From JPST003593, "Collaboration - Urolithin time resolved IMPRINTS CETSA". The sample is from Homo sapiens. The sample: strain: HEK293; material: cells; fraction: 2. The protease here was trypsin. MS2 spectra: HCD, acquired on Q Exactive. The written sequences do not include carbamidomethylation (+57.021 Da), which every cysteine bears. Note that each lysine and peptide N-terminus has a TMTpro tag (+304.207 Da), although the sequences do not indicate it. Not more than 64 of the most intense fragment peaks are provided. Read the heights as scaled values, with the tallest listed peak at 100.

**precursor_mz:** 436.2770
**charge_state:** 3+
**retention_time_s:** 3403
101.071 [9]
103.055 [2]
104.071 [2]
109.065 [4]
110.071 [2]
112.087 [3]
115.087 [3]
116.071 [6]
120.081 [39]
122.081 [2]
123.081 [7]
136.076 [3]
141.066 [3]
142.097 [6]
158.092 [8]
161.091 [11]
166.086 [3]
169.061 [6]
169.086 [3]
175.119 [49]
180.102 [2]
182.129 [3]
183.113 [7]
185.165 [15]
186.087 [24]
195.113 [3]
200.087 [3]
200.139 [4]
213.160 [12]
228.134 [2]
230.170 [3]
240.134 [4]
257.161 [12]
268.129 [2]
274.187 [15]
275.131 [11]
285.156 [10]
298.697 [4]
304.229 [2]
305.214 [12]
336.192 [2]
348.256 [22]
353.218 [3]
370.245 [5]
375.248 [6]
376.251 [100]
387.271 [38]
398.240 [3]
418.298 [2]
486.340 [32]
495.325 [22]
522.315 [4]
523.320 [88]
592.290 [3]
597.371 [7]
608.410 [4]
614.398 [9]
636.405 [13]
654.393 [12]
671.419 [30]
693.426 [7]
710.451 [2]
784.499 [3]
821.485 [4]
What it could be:
* AFLGQVLVR (prob. 99%)
Modified residues: only the fixed ones
Mass error: -0.1 ppm
Explained intensity: 82%
Protein: DNA-3-methyladenine glycosylase (MPG, P29372)
Protein positions: 101-109
Protein's organism: Homo sapiens
Order taken from the database: none
Explained peaks:
y1 175.119
y2 274.187
y3 387.271
y4 486.340
y5 614.398
y6 671.419
y7 784.499
b1 376.251
b2 523.320
b3 636.405
b4 693.426
b5 821.485
y1-NH3 158.092
y2-NH3 257.161
y3-NH3 370.245
y5-NH3 597.371
y6-NH3 654.393
a1 348.256
a2 495.325
a3 608.410
internal-VL-CO 185.165
internal-GQ 186.087
internal-QV-CO 200.139
internal-VL 213.160
internal-QV 228.134
internal-GQV 285.156
internal-LGQV 398.240
Q immonium 101.071
R-NH3 immonium 112.087
F immonium 120.081
tag ion 305.214